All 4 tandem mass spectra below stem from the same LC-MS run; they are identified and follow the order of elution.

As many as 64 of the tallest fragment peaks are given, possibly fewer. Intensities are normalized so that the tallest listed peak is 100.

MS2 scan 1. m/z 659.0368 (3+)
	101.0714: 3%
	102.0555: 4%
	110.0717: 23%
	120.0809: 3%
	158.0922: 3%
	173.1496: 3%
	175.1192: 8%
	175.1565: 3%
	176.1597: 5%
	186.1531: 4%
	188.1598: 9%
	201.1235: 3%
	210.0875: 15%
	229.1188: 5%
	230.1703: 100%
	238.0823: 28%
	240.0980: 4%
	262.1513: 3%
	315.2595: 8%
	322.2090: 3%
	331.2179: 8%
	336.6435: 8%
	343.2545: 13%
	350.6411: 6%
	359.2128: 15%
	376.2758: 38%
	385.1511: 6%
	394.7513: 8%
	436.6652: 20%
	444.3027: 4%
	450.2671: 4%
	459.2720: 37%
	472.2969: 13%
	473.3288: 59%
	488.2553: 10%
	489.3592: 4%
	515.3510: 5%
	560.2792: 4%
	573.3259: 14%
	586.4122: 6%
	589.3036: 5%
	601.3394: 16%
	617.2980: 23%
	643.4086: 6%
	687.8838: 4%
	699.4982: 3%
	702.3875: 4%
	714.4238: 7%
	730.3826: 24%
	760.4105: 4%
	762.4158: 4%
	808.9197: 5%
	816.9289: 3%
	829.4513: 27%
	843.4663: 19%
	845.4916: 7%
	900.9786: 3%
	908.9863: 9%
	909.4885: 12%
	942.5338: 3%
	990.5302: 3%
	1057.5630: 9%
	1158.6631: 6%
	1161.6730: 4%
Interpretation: [+229.1629]-LEELDLDEQQRK[+229.1629] selected as M+1
Est. probability: 99%
Bond coverage: 9 of 11
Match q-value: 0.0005
Species: Mus musculus
Stretches of unproven order: Q9-R11
Annotated peaks: 101.07 (imm Q) | 102.06 (imm E) | 230.17 (tag ion) | 315.26 (a1) | 322.21 (y3-NH3^2) | 343.25 (b1) | 376.28 (y1) | 394.75 (y4^2) | 444.30 (a2) | 450.27 (y5-H2O^2) | 459.27 (y5^2) | 472.30 (b2) | 515.35 (y2-NH3) | 573.33 (y7^2) | 601.34 (b3) | 643.41 (y3-NH3) | 714.42 (b4) | 829.45 (b5) | 942.53 (b6) | 1057.56 (b7)

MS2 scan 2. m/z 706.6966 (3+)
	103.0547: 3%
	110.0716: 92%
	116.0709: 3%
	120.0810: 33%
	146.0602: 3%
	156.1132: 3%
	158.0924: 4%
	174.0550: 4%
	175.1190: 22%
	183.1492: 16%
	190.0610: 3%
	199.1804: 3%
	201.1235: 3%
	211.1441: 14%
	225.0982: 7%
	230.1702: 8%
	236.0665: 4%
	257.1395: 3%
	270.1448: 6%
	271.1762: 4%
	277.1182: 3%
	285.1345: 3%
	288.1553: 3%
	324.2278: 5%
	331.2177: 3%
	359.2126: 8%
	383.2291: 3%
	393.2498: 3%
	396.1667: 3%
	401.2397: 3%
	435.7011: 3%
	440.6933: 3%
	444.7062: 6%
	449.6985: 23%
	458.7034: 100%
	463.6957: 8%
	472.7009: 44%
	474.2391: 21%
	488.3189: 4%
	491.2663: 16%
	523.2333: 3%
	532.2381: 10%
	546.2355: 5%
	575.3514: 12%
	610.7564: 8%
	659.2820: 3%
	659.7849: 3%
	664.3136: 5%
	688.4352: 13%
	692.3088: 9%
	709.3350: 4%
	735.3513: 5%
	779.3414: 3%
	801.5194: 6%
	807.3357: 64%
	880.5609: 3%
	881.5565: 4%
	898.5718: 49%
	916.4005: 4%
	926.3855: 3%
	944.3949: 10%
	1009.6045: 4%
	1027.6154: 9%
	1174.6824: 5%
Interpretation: [+229.1629]-EDW[+31.9898]DHFEPLLSSLLR
Est. probability: 90%
Bond coverage: 12 of 14
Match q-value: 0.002
Species: Mus musculus
Stretches of unproven order: S12-L14
Annotated peaks: 110.07 (imm H) | 120.08 (imm F) | 158.09 (y1-NH3) | 175.12 (y1) | 183.15 (internal PL-CO) | 201.12 (internal LS) | 211.14 (internal PL) | 230.17 (tag ion) | 257.14 (internal HF-CO) | 270.14 (internal LSS-H2O) | 271.18 (y2-NH3) | 277.12 (internal FE) | 285.13 (internal HF) | 288.16 (internal LSS) | 324.23 (internal PLL) | 331.22 (a1) | 359.21 (b1) | 401.24 (internal LLSS) | 463.70 (b5-H2O^2) | 472.70 (b5^2) | 474.24 (b2) | 488.32 (y4) | 546.24 (b6^2) | 575.35 (y5) | 610.76 (b7^2) | 659.28 (b8^2) | 659.78 (b8^2 13C) | 664.31 (a3) | 688.44 (y6) | 692.31 (b3) | 779.34 (a4) | 801.52 (y7) | 807.34 (b4) | 880.56 (y8-H2O) | 881.56 (y8-H2O 13C) | 898.57 (y8) | 916.40 (a5) | 926.39 (b5-H2O) | 944.39 (b5) | 1009.60 (y9-H2O) | 1027.62 (y9) | 1174.68 (y10)

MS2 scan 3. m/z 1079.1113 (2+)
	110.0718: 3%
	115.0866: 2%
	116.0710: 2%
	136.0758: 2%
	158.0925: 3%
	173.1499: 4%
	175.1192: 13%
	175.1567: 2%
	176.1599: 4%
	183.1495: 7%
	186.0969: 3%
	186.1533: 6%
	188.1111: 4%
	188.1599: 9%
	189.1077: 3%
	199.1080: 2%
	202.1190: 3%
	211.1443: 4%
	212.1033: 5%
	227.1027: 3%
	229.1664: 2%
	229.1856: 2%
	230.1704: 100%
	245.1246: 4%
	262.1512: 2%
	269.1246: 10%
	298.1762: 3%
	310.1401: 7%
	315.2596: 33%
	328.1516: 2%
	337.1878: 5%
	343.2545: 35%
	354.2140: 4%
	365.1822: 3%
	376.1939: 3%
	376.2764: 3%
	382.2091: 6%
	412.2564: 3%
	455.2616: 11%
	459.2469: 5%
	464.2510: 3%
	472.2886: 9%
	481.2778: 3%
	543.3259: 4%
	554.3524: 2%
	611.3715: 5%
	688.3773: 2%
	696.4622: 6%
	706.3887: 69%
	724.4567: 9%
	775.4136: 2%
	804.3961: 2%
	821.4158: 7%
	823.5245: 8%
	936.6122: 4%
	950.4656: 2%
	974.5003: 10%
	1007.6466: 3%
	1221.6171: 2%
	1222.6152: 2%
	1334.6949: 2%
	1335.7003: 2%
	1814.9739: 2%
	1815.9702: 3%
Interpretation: [+229.1629]-LPNGLVIASLEN[+0.9840]YAPLSR
Est. probability: 99%
Bond coverage: 14 of 17
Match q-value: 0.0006
Species: Mus musculus
Stretches of unproven order: P2-N3, S9-L10, P15-L16
Annotated peaks: 136.08 (imm Y) | 158.09 (y1-NH3) | 175.12 (y1) | 183.15 (internal PL-CO) | 211.14 (internal PL) | 212.10 (internal PN) | 230.17 (tag ion) | 245.12 (y2-NH3) | 262.15 (y2) | 269.12 (internal PNG) | 298.18 (internal PLS) | 315.26 (a1) | 343.25 (b1) | 382.21 (internal PNGL) | 455.26 (y4-NH3) | 472.29 (y4) | 481.28 (internal PNGLV) | 543.33 (y5) | 554.35 (b3) | 611.37 (b4) | 688.38 (y6-H2O) | 696.46 (a5) | 706.39 (y6) | 724.46 (b5) | 804.40 (y7-NH3) | 821.42 (y7) | 823.52 (b6) | 936.61 (b7) | 950.47 (y8) | 1007.65 (b8) | 1221.62 (y11) | 1222.62 (y11 13C) | 1334.69 (y12) | 1335.70 (y12 13C) | 1814.97 (y17) | 1815.97 (y17 13C)

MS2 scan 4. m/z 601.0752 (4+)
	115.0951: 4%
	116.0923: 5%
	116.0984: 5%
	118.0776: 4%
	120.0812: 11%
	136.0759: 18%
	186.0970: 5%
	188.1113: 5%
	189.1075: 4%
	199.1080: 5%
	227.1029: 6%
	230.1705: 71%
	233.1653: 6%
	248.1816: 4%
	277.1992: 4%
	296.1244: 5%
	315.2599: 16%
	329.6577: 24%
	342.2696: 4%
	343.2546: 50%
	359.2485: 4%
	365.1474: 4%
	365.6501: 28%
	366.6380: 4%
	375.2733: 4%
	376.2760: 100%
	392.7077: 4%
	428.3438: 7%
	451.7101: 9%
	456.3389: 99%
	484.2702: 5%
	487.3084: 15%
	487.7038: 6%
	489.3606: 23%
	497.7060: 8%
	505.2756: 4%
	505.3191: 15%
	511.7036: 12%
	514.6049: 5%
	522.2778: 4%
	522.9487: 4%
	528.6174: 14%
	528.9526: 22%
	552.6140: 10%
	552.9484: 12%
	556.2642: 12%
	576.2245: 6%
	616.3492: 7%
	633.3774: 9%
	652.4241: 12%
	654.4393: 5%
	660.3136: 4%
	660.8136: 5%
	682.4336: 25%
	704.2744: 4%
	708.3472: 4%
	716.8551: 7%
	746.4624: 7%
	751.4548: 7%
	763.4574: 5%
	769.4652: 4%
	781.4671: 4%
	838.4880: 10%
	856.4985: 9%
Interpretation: [+229.1629]-ILPESSILFLC[+57.0215]DLQEK[+229.1629] + a calcium ion in place of two protons (+37.947 Da) (site open)
Est. probability: 90%
Species: Mus musculus
Annotated peaks: 120.08 (imm F) | 199.11 (internal PE-CO) | 227.10 (internal PE) | 230.17 (tag ion) | 315.26 (a1) | 343.25 (b1) | 359.25 (y1-NH3) | 376.28 (y1) | 428.34 (a2) | 456.34 (b2) | 487.31 (y2-H2O) | 505.32 (y2) | 616.35 (y3-NH3) | 633.38 (y3) | 654.44 (a4) | 660.31 (y8^2) | 660.81 (y8^2 13C) | 682.43 (b4) | 708.35 (y9-NH3^2) | 716.86 (y9^2) | 746.46 (y4) | 751.45 (b5-H2O) | 769.47 (b5) | 838.49 (b6-H2O) | 856.50 (b6)

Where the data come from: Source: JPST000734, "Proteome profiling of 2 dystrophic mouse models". This sample is of Mus musculus origin. Recorded for this sample: strain: C57BL/6 background; material: tibialis anterior muscle; health: mixed: healthy and Duchenne muscular dystrophy models; time: 16 weeks of age; multiplexed genotypes: wild type, mdx, mdx52 (3 mice each); fraction: IEF fraction 31. Enzymatic digestion was performed using trypsin. Recorded with HCD fragmentation (instrument: Q Exactive).